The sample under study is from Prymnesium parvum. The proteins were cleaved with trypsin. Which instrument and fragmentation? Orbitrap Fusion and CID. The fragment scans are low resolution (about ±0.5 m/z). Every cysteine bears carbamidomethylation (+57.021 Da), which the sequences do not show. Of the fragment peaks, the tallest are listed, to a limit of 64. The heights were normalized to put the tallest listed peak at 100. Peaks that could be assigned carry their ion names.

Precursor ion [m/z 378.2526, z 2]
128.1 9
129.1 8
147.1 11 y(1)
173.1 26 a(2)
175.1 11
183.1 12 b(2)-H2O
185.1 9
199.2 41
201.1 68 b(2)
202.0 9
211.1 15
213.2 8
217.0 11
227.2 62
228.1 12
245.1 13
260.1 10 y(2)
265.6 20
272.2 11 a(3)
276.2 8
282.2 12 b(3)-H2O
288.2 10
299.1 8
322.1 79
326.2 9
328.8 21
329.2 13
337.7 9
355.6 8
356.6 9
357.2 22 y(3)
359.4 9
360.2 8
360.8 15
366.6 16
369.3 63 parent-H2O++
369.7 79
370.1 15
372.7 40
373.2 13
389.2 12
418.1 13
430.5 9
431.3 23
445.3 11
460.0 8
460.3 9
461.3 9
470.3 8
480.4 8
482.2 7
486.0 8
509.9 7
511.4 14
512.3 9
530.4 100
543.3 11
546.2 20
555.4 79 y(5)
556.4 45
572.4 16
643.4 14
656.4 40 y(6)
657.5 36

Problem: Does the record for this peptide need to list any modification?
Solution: No, there is none to report.

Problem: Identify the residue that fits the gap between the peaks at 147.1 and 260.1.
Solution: The difference is 113.0, which corresponds to leucine or isoleucine (L/I), residue mass 113.1.

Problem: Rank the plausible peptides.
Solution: VTVVPIK
Match confidence: 95%

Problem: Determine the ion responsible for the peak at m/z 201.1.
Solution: m/z 201.1 is b(2): the first 2 residues (VT), charge 1+.

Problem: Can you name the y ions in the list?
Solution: y1, y2, y3, y5 and y6.

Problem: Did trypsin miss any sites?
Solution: Zero.

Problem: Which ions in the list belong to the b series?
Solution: b2.